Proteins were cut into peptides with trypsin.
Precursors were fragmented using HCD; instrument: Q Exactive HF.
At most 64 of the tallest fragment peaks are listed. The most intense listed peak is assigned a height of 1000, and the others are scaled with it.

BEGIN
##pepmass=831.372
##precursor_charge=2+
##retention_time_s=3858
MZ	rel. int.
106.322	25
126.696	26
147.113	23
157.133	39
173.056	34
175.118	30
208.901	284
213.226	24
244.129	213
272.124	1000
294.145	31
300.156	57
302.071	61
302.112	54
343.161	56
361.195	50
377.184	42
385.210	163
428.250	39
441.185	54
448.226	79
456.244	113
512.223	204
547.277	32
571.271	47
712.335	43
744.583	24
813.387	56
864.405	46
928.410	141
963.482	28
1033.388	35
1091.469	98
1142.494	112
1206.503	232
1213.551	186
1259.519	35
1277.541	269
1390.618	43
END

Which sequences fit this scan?
DGVIADYDTTVAM[+15.9949]M[+15.9949]K (99%)

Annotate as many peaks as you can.
  147.11 y1 +K
  294.15 y2 +M[+15.9949]
  441.19 y3 +M[+15.9949]
  512.22 y4 +A
  712.34 y6 +TV
  813.39 y7 +T
  928.41 y8 +D
  1091.47 y9 +Y
  1206.50 y10 +D
  1277.54 y11 +A
  1390.62 y12 +I
  173.06 b2 +DG
  272.12 b3 +V
  385.21 b4 +I
  456.24 b5 +A
  571.27 b6 +D
  377.18 y3-CH4SO
  1259.52 y11-H2O
  244.13 a3
  428.25 a5
  300.16 int. IAD